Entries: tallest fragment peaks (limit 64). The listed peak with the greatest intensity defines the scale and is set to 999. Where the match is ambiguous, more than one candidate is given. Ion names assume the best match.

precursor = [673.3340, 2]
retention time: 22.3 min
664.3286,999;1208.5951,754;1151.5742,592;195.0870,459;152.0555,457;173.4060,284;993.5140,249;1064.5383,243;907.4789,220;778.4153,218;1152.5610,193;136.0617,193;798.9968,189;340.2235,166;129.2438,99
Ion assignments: 778.4153 is y(7)+; 993.5140 is y(9)+; 1064.5383 is y(10)+; 1151.5742 is y(11)+; 1208.5951 is y(12)+; 195.0870 is b(2)+; 664.3286 is prec-H2O++
Putative peptide: HGSASQNLASFAR (fairly confident)
Modifications: none
Chemical formula: C56H88N20O19
Calculated monoisotopic mass: 1344.6535 Da
Intensity explained: 66%
Backbone bonds with an ion: 5 of 12
Source protein: Adenine deaminase (adeC, A0A0D8FTF0)
Position in protein: 244-256
Observed mass: 1344.653 Da
Order not shown by the fragments: S5-Q6, N7-R13

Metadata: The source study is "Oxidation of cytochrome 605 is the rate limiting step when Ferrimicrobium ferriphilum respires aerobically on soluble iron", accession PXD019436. The material is from Ferrimicrobium acidiphilum DSM 19497. Experimental condition: strain: DSM 19497; material: cells. Proteolysis: trypsin. Mass spectrometer Orbitrap Fusion, fragmentation HCD.